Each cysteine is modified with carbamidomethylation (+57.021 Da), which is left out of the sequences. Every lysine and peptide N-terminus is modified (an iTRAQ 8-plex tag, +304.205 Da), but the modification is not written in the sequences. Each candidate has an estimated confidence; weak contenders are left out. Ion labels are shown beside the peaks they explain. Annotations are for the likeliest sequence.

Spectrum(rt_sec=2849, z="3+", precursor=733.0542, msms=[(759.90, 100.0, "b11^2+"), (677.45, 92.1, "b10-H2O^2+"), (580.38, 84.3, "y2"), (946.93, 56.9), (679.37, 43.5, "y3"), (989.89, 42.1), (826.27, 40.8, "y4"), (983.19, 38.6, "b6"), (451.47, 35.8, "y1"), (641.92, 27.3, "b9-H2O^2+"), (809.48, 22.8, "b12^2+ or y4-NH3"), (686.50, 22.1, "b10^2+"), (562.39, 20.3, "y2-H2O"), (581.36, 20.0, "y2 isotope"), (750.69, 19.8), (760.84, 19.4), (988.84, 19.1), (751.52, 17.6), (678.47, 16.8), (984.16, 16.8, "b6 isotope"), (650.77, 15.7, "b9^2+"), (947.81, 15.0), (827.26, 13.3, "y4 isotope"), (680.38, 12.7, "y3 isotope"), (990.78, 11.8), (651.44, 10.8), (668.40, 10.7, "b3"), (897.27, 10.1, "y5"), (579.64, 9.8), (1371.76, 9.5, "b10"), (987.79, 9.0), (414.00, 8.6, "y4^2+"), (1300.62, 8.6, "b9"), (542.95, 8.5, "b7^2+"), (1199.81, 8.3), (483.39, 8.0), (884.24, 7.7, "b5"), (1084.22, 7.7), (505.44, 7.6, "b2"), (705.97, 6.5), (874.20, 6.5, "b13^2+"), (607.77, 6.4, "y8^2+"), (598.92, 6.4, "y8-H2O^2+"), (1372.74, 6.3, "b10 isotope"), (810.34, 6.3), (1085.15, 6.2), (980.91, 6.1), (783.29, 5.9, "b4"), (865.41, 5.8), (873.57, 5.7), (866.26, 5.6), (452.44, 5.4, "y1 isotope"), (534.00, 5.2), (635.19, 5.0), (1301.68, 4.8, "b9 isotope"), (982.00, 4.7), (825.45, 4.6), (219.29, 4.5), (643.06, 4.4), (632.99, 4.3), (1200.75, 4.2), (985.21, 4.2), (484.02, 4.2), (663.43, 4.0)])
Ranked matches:
1. SIYDTVTDTAM[+15.9949]VEK (high)
Mods: oxidation on M11
Elemental formula: C81[13C]14H157N21[15N]2O33S
Intensity explained: 66%
Cleavages seen: 11 of 13
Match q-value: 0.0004
Neutral mass: 2196.141 Da

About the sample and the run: Sample species: Rattus rattus. The sample: material: INS-1E insulinoma cells; strain: INS-1E. The peptides come from proteins digested with trypsin. How were the spectra acquired? On LTQ Orbitrap Velos, using CID. Fragment masses are of low resolution, good to about 0.5 m/z.